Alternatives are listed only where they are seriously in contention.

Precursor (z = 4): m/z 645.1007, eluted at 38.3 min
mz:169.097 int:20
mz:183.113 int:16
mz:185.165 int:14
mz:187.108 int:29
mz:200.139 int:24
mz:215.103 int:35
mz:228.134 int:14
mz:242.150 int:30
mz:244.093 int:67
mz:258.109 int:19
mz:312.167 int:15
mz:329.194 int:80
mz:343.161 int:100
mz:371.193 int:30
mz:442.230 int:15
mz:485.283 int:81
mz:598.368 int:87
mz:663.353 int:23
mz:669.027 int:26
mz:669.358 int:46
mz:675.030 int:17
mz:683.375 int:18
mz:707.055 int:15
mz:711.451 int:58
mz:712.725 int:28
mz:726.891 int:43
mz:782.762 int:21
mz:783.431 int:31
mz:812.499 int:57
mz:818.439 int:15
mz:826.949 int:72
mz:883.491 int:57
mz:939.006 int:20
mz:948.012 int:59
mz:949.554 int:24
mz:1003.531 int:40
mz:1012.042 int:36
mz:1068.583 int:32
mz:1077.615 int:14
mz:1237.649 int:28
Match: VDQVIQELSLSKC(cam)QHTIIGVPGR
Certainty: almost certain, 99%
Other contenders: none
PTMs: carbamidomethylation on C13
Formula: C111H189N33O35S
Theoretical neutral mass: 2576.3745 Da
Error: -0.3 ppm
Explained intensity: 89%
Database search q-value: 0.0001
Measured neutral mass: 2576.374 Da
Order taken from the database: V1-D2, S11-K12, G19-V20, G22-R23
Peak annotations:
187.108 → a2
200.139 → int QV-CO
215.103 → b2
228.134 → int QV
242.150 → int IQ
244.093 → int DQ
258.109 → int QE
312.167 → y3-NH3
329.194 → y3
343.161 → b3
371.193 → int IQE
442.230 → b4
485.283 → y5
598.368 → y6
675.030 → y18^3
683.375 → b6
711.451 → y7
712.725 → y19^3
726.891 → y13^2
782.762 → b21^3
783.431 → y14^2
812.499 → y8
818.439 → y15-NH3^2
826.949 → y15^2
883.491 → y16^2
939.006 → y17-H2O^2
948.012 → y17^2
949.554 → y9
1003.531 → y18-NH3^2
1012.042 → y18^2
1068.583 → y19^2
1077.615 → y10
1237.649 → y11

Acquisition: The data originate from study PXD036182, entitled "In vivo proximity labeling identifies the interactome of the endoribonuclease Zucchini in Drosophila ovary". Taxonomy: Drosophila melanogaster. Experimental condition: material: ovary; genotype: transgenic Zucchini-TurboID; treatment: bait: Zucchini-TurboID; extract: streptavidin-enriched biotinylated peptides. The proteins were cleaved with trypsin. Precursors were fragmented using HCD; instrument: Orbitrap Eclipse.